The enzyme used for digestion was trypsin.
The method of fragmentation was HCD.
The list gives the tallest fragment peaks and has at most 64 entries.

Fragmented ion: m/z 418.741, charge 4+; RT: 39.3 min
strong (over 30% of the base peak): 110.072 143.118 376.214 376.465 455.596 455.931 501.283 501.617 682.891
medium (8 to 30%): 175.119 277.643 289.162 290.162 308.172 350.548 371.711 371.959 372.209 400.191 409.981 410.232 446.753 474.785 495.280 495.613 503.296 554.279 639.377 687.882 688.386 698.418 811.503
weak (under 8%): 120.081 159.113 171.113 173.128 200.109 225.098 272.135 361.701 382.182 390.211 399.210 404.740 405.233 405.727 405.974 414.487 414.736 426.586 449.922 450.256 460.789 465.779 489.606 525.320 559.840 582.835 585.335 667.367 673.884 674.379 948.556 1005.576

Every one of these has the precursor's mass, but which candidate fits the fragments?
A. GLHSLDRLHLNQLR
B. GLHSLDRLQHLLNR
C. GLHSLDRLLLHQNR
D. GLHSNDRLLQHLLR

(C)
b and y ions that find a matching peak: 13 for A, 14 for B, 20 for C and 8 for D.

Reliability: 99%
Fragment annotation: Imm-H = 110.072; y12 4+ isotope = 376.465; y12 4+ = 376.214; y12 3+ isotope = 501.617; a2 = 143.118; y12 3+ = 501.283; y11 2+ = 682.891; y11 3+ isotope = 455.931; y11 3+ = 455.596; y4 = 554.279; y4 2+ = 277.643; b3-H2O = 290.162; y2 = 289.162; y10 2+ = 639.377; y1 = 175.119; b9 2+ = 503.296; y3-NH3 = 400.191; y8 3+ = 350.548; b3 = 308.172; b8 2+ = 446.753; int. HS = 225.098; y8 2+ = 525.320; p-NH3 4+ isotope = 414.736; y5 = 667.367; p-NH3 4+ = 414.487; y3-H2O = 399.210; y11-NH3 2+ = 674.379; y9 2+ = 582.835; y2-NH3 = 272.135; b7 2+ = 390.211; b10 2+ = 559.840; y10 3+ = 426.586; b9 = 1005.576; b2 = 171.113; y11-H2O 2+ = 673.884